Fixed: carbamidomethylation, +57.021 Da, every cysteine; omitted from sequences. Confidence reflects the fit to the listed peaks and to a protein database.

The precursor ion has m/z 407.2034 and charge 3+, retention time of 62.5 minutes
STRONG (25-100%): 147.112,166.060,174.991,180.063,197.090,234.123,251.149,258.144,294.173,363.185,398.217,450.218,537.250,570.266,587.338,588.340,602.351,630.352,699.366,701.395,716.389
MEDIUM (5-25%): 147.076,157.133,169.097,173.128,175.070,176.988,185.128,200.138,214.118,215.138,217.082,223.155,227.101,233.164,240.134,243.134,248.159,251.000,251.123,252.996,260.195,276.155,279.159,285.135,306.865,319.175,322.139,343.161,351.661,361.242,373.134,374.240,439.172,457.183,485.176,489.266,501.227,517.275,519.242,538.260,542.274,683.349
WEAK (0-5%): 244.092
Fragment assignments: 147.112 (y1); 276.155 (y2); 363.185 (y3); 450.218 (y4); 537.250 (y5); 251.149 (b2); 398.217 (b3); 570.266 (b5); 683.349 (b6); 258.144 (y2-H2O); 519.242 (y5-H2O); 223.155 (a2); 542.274 (a5); 457.183 (internal-HFDG)
Matches: {"IHFDGLSSSEK": "very strong"}
PTMs: none; Monoisotopic mass: 1218.5881 Da; Mass error: +0.2 ppm; Source protein: PilZ domain-containing protein (B9G79_06625, A0A1Z3N715); Species: Bdellovibrio bacteriovorus; Measured neutral mass: 1218.588 Da

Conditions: Recorded for this sample: organism: Bdellovibrio bacteriovorus; material: cells; extract: whole cell extract; method: Q Exactive, HCD, 120 min gradient. Peptides were produced with trypsin as the protease. Tandem mass spectra were obtained by HCD.